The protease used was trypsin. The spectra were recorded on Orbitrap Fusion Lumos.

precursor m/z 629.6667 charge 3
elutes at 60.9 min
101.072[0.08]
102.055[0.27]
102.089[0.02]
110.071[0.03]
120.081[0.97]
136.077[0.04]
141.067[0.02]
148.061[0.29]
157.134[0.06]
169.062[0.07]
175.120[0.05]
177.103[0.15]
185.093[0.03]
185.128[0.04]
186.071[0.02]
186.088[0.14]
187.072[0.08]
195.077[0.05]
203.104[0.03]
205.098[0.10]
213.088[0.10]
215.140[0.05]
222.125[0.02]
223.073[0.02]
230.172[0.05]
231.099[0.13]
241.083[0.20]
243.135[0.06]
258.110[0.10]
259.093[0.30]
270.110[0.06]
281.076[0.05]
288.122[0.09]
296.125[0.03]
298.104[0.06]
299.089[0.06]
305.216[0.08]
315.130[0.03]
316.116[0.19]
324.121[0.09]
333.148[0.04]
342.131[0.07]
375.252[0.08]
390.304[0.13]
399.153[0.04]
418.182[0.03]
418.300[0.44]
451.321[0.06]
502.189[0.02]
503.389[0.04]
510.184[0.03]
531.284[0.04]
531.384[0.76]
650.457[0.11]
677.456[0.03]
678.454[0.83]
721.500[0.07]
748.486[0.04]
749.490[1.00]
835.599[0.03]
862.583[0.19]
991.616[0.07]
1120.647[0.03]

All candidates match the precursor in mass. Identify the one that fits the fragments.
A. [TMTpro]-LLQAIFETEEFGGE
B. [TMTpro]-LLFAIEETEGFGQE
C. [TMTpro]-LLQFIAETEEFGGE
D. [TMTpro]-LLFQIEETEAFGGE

B

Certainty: 99%
Interpreted peaks: 101.072 (immonium Q); 102.055 (immonium E); 120.081 (immonium F); 148.061 (y1); 157.134 (AI-CO internal); 169.062 (EG-H2O internal); 177.103 (GF-CO internal); 185.128 (AI internal); 186.088 (GQ internal); 187.072 (EG internal); 203.104 (ET-CO internal); 205.098 (GF internal); 213.088 (ET-H2O internal); 215.140 (IE-CO internal); 231.099 (ET internal); 243.135 (IE internal); 258.110 (y2-H2O); 259.093 (y2-NH3); 270.110 (TEG-H2O internal); 288.122 (TEG internal); 305.216 (intact tag); 315.130 (y3-H2O); 316.116 (y3-NH3); 390.304 (a1); 418.300 (b1); 503.389 (a2); 531.384 (b2); 650.457 (a3); 678.454 (b3); 721.500 (a4); 749.490 (b4); 862.583 (b5); 991.616 (b6)